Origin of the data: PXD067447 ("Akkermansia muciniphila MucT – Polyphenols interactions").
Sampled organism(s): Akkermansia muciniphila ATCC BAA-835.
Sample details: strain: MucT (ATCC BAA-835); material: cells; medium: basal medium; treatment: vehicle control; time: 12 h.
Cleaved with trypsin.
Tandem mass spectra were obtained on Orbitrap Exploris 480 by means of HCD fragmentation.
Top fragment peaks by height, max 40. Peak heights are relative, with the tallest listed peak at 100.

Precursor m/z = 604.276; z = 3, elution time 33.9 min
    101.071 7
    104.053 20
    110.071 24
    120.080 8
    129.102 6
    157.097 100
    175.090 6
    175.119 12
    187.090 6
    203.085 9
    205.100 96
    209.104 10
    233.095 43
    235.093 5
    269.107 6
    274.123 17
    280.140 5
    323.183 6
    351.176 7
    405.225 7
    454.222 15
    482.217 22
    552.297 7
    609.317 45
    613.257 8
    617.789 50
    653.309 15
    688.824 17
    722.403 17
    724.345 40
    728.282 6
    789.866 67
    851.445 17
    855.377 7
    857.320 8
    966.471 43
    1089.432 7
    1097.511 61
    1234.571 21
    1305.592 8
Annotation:
104.05: M immonium
110.07: H immonium
120.08: F immonium
175.09: internal MA-CO
175.12: y1
203.09: internal MA
205.10: a2
209.10: internal AH
233.10: b2
269.11: internal HM
274.12: internal MAA
280.14: internal AAH
351.18: internal AAAH
405.23: y3
552.30: y4
609.32: y5
617.79: y10 2+
653.31: y11 2+
688.82: y12 2+
722.40: y6
724.35: y13 2+
789.87: y14 2+
851.45: y7
855.38: y15 2+
966.47: y8
1097.51: y9
1234.57: y10
Suggested sequence: TMMAAAHMDEIGFMVR
Confidence in the match: 0.99
Could also be: none found
Share of listed intensity explained: 77%; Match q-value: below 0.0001; Protein match: Peptidase M42 family protein (Amuc_0867, B2UQG5); Position in protein: 57-72; Taxon: Akkermansia muciniphila